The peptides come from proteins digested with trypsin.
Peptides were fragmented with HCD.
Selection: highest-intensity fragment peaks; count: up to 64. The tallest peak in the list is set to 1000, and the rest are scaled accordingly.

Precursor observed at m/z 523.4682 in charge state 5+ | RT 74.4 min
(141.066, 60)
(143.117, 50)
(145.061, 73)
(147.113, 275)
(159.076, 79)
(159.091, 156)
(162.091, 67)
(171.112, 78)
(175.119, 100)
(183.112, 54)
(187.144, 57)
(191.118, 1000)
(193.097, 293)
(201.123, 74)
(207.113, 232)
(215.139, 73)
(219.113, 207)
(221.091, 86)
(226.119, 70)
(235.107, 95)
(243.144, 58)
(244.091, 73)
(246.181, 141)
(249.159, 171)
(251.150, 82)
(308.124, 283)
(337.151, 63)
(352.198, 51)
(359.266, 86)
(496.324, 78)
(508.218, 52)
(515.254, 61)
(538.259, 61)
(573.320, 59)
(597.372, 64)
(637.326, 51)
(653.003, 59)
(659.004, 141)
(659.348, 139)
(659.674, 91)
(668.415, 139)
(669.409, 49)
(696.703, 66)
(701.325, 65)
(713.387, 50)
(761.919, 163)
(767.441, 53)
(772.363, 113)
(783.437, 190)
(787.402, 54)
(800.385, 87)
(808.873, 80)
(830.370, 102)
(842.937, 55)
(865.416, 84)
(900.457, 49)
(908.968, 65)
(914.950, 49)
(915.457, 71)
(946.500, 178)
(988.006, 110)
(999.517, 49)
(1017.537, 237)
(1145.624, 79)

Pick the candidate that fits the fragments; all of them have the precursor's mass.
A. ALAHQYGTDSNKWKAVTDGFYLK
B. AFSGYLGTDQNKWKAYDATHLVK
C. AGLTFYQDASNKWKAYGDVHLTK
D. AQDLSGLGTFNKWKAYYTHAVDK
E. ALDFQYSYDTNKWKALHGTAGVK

Pick B, AFSGYLGTDQNKWKAYDATHLVK. Series b and y, matched ions: 1 for A, 16 for B, 3 for C, 2 for D and 2 for E.

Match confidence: firm, 99%
Fragment matches: int GT-H2O = 141.066, int LG-CO = 143.117, int SG = 145.061, y1 = 147.113, int GT = 159.076, imm. W = 159.091, int LG = 171.112, a2 = 191.118, int GY-CO = 193.097, int FS-CO = 207.113, b2 = 219.113, int GY = 221.091, int FS = 235.107, int NK = 243.144, int DQ = 244.091, y2 = 246.181, int HL = 251.150, int SGY = 308.124, int THL = 352.198, y3 = 359.266, y4 = 496.324, b5-H2O = 508.218, y10²⁺ = 573.320, y5 = 597.372, y17³⁺ = 659.004, y6 = 668.415, y18³⁺ = 696.703, y7 = 783.437, y14-NH3²⁺ = 842.937, y15-NH3²⁺ = 900.457, y15²⁺ = 908.968, y8 = 946.500, y17²⁺ = 988.006, y9 = 1017.537, y10 = 1145.624